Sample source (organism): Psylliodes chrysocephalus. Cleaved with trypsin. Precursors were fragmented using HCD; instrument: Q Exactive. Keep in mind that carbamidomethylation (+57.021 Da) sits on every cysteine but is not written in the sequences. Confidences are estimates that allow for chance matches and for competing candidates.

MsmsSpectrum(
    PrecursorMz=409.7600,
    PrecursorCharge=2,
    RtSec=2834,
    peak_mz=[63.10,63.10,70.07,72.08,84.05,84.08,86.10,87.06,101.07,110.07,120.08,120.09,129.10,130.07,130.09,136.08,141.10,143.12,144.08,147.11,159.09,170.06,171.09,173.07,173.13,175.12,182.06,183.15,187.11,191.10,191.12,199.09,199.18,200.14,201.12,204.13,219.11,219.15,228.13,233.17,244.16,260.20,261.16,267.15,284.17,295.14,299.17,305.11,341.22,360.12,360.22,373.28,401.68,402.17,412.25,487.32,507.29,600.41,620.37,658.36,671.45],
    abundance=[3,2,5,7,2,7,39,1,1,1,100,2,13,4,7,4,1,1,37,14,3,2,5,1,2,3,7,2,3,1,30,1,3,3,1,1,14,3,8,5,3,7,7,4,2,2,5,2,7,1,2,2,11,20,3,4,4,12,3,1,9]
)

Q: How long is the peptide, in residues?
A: It contains 7 residues.

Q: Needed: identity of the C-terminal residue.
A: K (lysine).

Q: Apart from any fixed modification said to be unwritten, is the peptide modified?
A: The answer is no.

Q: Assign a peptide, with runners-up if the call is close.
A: FALNILK [0.99]

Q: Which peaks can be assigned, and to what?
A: {"147.11": "y1", "260.20": "y2", "373.28": "y3", "487.32": "y4", "244.16": "y4^2", "600.41": "y5", "671.45": "y6", "219.11": "b2", "129.10": "y1-18", "130.09": "y1-17", "191.12": "a2", "200.14": "int(LN-28)", "228.13": "int(LN)", "299.17": "int(ALN)", "341.22": "int(LNI)", "412.25": "int(ALNI)", "84.08": "Imm-K-17", "86.10": "Imm-L/I", "87.06": "Imm-N", "120.08": "Imm-F"}